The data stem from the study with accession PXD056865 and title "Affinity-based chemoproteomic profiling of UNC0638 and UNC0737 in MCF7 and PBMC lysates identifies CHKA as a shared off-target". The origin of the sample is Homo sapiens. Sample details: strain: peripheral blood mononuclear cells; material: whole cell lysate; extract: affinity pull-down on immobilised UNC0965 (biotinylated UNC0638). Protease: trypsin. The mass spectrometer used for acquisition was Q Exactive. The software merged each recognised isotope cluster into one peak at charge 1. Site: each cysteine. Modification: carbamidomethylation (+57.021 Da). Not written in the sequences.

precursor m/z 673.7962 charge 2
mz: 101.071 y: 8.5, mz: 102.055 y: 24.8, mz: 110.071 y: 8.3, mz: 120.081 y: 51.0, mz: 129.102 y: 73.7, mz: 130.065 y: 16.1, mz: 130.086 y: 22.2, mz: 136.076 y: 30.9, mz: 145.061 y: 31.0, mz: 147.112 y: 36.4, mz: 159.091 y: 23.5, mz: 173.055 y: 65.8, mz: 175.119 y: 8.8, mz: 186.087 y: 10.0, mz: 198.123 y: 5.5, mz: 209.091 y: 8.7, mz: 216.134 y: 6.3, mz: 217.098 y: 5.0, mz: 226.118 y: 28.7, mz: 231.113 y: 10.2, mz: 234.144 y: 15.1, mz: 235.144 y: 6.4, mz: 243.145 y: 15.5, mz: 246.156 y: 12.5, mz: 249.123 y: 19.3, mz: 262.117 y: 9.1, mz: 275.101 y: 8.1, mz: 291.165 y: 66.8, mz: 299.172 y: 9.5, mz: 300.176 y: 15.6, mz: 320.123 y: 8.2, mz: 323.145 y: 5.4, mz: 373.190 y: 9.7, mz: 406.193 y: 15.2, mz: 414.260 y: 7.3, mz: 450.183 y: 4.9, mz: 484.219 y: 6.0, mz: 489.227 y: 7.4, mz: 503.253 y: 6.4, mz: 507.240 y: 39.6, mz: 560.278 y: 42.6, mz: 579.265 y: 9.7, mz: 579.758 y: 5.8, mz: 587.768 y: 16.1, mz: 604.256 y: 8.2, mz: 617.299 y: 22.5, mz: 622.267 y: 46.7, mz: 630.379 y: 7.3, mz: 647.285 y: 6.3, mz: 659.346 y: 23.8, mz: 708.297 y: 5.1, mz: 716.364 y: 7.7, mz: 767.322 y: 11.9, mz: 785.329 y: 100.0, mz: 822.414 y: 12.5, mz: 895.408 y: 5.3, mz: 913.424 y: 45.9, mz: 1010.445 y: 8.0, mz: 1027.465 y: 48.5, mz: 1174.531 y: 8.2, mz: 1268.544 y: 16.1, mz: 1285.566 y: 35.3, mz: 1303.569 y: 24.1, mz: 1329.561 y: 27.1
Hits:
- [+43.0058]-EFNKYDTDGSK: high
Mods: carbamylation on the N-terminus
Precursor error: -0.6 ppm
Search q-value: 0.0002
From protein: Actin-related protein 3 (ACTR3, P61158)
Protein positions: 241-251
Annotated peaks: 147.11 [y1]; 234.14 [y2]; 291.17 [y3]; 406.19 [y4]; 507.24 [y5]; 622.27 [y6]; 785.33 [y7]; 913.42 [y8]; 1027.47 [y9]; 1174.53 [y10]; 587.77 [y10^2]; 173.06 [b1]; 320.12 [b2]; 129.10 [y1-H2O]; 130.09 [y1-NH3]; 216.13 [y2-H2O]; 489.23 [y5-H2O]; 604.26 [y6-H2O]; 767.32 [y7-H2O]; 895.41 [y8-H2O]; 1010.45 [y9-NH3]; 708.30 [b5-NH3]; 145.06 [a1]; 243.15 [internal-NK]; 262.12 [internal-FN]; 102.06 [imm E]; 120.08 [imm F]; 136.08 [imm Y]